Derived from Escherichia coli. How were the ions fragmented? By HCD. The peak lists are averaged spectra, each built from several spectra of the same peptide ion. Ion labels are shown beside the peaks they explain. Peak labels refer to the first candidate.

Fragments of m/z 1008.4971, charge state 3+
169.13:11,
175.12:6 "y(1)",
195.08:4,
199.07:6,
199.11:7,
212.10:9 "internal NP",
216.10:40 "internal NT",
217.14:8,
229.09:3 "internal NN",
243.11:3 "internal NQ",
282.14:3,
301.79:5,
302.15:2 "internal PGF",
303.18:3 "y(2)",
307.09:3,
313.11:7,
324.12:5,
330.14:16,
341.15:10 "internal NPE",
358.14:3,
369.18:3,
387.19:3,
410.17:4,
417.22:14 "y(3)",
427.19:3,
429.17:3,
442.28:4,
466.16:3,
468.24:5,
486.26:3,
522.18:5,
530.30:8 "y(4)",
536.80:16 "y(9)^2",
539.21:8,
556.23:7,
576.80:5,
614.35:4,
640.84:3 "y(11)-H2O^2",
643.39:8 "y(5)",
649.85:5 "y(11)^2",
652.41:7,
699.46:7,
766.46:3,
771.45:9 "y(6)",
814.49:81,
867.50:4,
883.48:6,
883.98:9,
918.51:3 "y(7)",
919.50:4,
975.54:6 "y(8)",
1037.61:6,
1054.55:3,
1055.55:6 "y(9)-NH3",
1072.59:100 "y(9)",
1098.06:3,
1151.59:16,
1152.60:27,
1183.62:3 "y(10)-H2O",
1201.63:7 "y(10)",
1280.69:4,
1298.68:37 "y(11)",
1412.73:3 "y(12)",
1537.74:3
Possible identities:
1. VSGMNTLLSVSART(ph)NNPEPGFQLINQR (30%)
2. VSGMNT(ph)LLSVSARTNNPEPGFQLINQR (20%)
3. VSGMNTLLS(ph)VSARTNNPEPGFQLINQR (20%)
4. VSGMNTLLSVS(ph)ARTNNPEPGFQLINQR (15%)
Protein match: Probable zinc protease PqqL (pqqL, P31828); Position in protein: 600-626; Taxon: Escherichia coli